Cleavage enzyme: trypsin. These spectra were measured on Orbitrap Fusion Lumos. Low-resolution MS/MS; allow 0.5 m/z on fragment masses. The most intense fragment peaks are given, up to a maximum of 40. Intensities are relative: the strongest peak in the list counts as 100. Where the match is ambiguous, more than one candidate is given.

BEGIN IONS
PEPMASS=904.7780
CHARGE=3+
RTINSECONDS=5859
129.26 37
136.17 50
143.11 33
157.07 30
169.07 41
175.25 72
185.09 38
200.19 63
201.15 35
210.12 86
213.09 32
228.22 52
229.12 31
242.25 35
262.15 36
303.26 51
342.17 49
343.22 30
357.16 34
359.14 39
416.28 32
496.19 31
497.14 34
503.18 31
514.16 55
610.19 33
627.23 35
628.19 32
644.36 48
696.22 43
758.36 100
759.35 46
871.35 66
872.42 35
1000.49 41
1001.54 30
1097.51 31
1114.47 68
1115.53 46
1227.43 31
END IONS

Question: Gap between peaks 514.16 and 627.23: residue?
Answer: Spacing 113.07 -> leucine or isoleucine (L/I), residue mass 113.08.

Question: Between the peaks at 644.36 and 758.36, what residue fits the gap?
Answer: Gap: 114.00 | Match: asparagine (N) | Residue mass: 114.04

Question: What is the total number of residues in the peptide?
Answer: The peptide is 25 residues long.

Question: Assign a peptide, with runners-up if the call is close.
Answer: (+42.01)-NANDGISIAQTTEGALNEINNNLQR
Match probability: 0.90

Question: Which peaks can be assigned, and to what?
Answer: 758.36: y6, 175.25: y1, 1114.47: y9, 871.35: y7, 200.19: a2, 514.16: b5, 228.22: b2, 303.26: y2, 342.17: b3, 644.36: y5, 759.35: y6 M+1, 1115.53: y9 M+1, 1000.49: y8, 627.23: b6, 872.42: y7 M+1, 416.28: y3, 1227.43: y10, 1001.54: y8 M+1, 157.07: b1

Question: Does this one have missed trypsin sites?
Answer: Count: 0.